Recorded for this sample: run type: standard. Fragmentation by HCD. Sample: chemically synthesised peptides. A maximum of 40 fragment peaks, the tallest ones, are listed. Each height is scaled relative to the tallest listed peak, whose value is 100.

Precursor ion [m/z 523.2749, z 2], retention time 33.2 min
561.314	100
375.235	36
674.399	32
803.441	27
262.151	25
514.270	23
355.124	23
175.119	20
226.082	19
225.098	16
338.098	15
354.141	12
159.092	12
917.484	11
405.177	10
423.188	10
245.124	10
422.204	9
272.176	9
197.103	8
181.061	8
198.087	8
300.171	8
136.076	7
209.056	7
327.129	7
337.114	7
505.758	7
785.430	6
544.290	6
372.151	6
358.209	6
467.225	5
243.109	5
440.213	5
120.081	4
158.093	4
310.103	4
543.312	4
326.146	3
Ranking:
* QNEIWLSR 99%
Modified residues: none; Chemical formula: C46H72N14O14; Theoretical neutral mass: 1044.5352 Da; Error: +0.0 ppm; Matched intensity: 77%; Bonds covered: 7 of 7; Observed mass: 1044.535 Da
What each peak is: 158.093 = y(1)-NH3 | 159.092 = immonium W | 175.119 = y(1) | 225.098 = b(2)-H2O | 226.082 = b(2)-NH3 | 243.109 = b(2) | 245.124 = y(2)-NH3 | 262.151 = y(2) | 272.176 = int. IW-CO | 300.171 = int. IW | 354.141 = b(3)-H2O | 355.124 = b(3)-NH3 | 358.209 = y(3)-NH3 | 372.151 = b(3) | 375.235 = y(3) | 467.225 = b(4)-H2O | 514.270 = precursor-H2O(2+) | 544.290 = y(4)-NH3 | 561.314 = y(4) | 674.399 = y(5) | 785.430 = y(6)-H2O | 803.441 = y(6) | 917.484 = y(7)